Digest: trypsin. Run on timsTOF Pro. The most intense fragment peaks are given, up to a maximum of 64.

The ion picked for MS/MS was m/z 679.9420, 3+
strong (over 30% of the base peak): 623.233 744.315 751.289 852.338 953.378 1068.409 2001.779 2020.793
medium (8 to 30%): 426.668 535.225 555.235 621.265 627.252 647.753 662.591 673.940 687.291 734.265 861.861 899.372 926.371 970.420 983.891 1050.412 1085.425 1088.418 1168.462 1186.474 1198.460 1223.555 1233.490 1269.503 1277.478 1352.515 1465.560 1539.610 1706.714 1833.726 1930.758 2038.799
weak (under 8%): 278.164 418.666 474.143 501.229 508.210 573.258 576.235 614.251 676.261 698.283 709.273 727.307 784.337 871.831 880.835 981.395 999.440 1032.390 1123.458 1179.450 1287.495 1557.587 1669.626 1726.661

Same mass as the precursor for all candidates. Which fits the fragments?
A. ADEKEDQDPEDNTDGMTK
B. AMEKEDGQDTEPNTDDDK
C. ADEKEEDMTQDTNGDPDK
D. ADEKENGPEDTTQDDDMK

D (ADEKENGPEDTTQDDDMK).

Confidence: 99%
Fragment annotation:
426.668: y(7)(2+)
474.143: internal QDDD
501.229: internal EKEN
508.210: y(4)
555.235: b(5)-H2O
573.258: b(5)
623.233: y(5)
647.753: y(11)(2+)
673.940: prec-H2O(3+)
676.261: y(12)(2+)
687.291: b(6)
734.265: y(6)-NH3
744.315: b(7)
751.289: y(6)
852.338: y(7)
861.861: y(15)(2+)
871.831: b(16)-H2O(2+)
880.835: b(16)(2+)
926.371: y(16)(2+)
953.378: y(8)
970.420: b(9)
983.891: y(17)(2+)
1050.412: y(9)-H2O
1068.409: y(9)
1085.425: b(10)
1168.462: b(11)-H2O
1179.450: y(10)-H2O
1186.474: b(11)
1269.503: b(12)-H2O
1277.478: y(11)-NH3
1465.560: y(13)
1833.726: y(16)-H2O